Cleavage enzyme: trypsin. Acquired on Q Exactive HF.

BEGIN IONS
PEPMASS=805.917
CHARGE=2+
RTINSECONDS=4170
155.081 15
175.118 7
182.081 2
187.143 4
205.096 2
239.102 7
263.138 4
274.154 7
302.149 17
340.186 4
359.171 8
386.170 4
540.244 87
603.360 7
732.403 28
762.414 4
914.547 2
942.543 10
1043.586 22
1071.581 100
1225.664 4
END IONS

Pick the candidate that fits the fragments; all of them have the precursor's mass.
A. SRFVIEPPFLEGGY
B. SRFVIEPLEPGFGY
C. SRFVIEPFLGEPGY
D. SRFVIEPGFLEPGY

SRFVIEPLEPGFGY, labeled B. Matched b and y ions per candidate: 5 for A, 9 for B, 5 for C and 5 for D.

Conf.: secure
Matched peaks: y1 = 182.081 | y2 = 239.102 | y3 = 386.170 | y5 = 540.244 | b5 = 603.360 | b6 = 732.403 | b8 = 942.543 | b9 = 1071.581 | b11 = 1225.664 | a8 = 914.547 | a9 = 1043.586 | int. PG = 155.081 | int. GF = 205.096 | int. PGF = 302.149 | int. IEP = 340.186 | int. PGFG = 359.171